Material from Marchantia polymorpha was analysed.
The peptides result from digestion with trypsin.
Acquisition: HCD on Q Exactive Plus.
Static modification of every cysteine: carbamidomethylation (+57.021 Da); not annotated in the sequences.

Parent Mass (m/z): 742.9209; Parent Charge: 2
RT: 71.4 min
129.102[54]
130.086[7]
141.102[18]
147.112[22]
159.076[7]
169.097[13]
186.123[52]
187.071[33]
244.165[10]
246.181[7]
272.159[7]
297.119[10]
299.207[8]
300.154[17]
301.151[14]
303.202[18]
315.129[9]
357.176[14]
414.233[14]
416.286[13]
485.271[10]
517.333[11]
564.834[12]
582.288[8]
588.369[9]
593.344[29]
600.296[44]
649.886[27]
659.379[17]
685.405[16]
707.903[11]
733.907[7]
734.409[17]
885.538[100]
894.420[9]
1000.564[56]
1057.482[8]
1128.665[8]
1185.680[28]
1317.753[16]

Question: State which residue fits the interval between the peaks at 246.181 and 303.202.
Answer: The gap equals 57.021 and corresponds to glycine (G), which has a residue mass of 57.021.

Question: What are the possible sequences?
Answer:
1) DALGKDPSLATLGVK - very high, 99%

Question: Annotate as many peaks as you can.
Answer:
- 129.102: y1-H2O+
- 130.086: y1-NH3+
- 147.112: y1+
- 159.076: a2+
- 186.123: internal-GK
- 187.071: b2+
- 246.181: y2+
- 272.159: a3+
- 299.207: internal-LGK
- 300.154: b3+
- 301.151: internal-GKD
- 303.202: y3+
- 357.176: b4+
- 414.233: internal-LGKD
- 416.286: y4+
- 485.271: b5+
- 517.333: y5+
- 564.834: y11++
- 582.288: b6-H2O+
- 588.369: y6+
- 593.344: y12++
- 600.296: b6+
- 649.886: y13++
- 685.405: y14++
- 733.907: precursor-H2O++
- 734.409: precursor-NH3++
- 885.538: y9+
- 1000.564: y10+
- 1128.665: y11+
- 1185.680: y12+